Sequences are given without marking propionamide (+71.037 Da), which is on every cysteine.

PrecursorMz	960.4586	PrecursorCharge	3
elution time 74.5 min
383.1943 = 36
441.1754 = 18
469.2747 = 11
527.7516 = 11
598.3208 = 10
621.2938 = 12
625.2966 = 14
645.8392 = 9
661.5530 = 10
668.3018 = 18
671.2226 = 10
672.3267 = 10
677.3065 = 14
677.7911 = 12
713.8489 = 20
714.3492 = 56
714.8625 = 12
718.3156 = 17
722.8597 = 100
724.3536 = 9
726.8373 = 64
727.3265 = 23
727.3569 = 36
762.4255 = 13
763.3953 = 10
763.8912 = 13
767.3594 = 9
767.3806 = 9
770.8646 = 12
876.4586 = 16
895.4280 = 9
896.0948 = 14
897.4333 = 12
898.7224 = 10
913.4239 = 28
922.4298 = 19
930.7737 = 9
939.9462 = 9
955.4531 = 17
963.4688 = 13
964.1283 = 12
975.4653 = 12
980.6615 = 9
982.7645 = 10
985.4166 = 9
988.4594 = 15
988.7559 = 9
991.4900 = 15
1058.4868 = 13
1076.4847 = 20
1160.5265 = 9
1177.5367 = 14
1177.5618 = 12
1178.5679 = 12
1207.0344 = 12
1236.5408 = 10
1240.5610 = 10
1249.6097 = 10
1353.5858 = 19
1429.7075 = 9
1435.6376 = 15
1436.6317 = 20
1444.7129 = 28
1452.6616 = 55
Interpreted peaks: none
Match: none found
Precursor neutral mass: 2878.354 Da

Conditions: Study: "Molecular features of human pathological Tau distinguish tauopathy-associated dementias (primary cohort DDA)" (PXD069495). Taxonomy: Homo sapiens. Sample details: material: cerebral cortex; clinical group: chronic traumatic encephalopathy; extract: sarkosyl-insoluble fraction. The peptides come from proteins digested with trypsin. Instrument for these spectra: timsTOF Pro.